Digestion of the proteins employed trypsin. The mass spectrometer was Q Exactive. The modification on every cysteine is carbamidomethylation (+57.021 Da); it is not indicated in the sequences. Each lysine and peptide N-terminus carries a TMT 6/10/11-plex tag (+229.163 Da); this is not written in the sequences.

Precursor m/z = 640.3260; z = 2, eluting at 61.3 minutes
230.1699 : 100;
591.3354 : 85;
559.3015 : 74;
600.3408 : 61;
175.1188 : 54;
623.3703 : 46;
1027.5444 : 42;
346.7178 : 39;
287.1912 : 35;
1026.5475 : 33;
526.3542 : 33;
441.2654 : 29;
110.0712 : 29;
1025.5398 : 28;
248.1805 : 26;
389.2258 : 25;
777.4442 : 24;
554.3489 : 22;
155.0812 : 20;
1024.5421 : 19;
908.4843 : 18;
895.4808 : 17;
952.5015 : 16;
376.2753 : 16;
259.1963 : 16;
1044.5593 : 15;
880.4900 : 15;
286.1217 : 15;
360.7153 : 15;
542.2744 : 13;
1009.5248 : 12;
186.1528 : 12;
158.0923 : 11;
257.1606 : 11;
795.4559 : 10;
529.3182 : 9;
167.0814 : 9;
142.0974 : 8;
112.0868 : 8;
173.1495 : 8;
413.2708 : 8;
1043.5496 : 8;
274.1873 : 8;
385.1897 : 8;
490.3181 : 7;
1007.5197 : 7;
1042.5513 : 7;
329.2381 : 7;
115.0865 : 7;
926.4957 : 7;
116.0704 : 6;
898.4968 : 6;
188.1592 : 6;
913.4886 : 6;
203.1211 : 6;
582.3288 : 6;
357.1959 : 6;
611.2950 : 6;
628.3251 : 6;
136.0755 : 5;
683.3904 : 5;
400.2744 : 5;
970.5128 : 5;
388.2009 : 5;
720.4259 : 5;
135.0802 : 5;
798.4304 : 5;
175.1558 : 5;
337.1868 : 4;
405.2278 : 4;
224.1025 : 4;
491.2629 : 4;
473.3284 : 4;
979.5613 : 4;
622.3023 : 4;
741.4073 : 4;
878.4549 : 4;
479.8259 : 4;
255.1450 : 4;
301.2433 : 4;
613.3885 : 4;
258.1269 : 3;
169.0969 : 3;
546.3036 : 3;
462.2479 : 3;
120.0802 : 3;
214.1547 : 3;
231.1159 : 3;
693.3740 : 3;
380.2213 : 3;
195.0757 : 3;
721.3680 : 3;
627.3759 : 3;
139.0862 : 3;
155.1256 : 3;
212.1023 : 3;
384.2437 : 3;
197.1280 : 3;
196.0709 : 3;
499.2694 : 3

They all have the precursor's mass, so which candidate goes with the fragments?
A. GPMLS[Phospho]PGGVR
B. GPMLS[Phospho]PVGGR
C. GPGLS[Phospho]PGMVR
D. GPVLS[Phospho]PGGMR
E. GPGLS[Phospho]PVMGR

GPGLS[Phospho]PGMVR, option C.

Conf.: firm
Marked peaks: 230.1699 tag ion; 591.3354 parent-H3PO4++; 559.3015 y5; 175.1188 y1; 623.3703 b5-H3PO4; 287.1912 b1; 526.3542 a4; 441.2654 b3; 777.4442 b7-H3PO4; 554.3489 b4; 908.4843 b8-H3PO4; 895.4808 y9-H3PO4; 259.1963 a1; 286.1217 internal PGM; 542.2744 y5-NH3; 158.0923 y1-NH3; 257.1606 y2-NH3; 112.0868 imm(R-NH3); 413.2708 a3; 274.1873 y2; 385.1897 internal PGMV; 628.3251 y6-H3PO4; 388.2009 y3-NH3; 720.4259 b6-H3PO4; 798.4304 y8-H3PO4; 405.2278 y3; 741.4073 y7-H3PO4; 462.2479 y4; 384.2437 b2